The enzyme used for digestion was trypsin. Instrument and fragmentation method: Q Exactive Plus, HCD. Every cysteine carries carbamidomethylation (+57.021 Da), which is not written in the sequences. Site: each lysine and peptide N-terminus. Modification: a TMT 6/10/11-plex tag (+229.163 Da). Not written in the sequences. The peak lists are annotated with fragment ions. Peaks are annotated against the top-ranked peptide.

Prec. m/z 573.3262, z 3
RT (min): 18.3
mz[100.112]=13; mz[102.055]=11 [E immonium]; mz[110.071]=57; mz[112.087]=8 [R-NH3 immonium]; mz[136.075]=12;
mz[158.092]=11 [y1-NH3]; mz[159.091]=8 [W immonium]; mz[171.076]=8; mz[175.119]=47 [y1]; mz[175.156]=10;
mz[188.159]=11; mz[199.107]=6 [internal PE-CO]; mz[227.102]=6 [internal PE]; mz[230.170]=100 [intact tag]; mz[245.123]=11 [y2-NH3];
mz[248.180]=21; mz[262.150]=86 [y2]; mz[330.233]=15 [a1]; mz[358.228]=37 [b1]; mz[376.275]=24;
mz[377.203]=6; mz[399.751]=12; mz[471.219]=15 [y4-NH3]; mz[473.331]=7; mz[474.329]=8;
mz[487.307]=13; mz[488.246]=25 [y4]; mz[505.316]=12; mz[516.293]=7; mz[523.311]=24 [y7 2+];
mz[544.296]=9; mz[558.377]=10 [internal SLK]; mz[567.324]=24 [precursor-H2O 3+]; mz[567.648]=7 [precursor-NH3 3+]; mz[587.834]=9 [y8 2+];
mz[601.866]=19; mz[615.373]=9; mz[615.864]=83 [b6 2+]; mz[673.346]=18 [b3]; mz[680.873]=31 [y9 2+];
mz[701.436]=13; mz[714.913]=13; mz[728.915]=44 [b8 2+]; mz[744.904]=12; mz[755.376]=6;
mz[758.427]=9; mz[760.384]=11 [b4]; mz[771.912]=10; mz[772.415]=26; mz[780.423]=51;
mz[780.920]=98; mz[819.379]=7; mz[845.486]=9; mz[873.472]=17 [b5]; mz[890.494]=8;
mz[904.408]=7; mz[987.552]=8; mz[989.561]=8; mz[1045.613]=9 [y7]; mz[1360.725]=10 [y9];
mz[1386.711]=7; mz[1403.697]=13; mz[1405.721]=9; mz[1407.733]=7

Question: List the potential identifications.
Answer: QWESLKPESR 0.99

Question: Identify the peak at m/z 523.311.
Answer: Ion y7 2+ is the peak at m/z 523.311: the last 7 residues (SLKPESR), charge 2+.

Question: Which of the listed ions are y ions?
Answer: y1, y2, y4, y7, y8 and y9.

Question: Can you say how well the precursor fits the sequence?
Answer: The expected m/z is 573.3261, making the error +0.2 ppm.

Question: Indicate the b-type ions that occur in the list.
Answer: b1, b3, b4, b5, b6 and b8.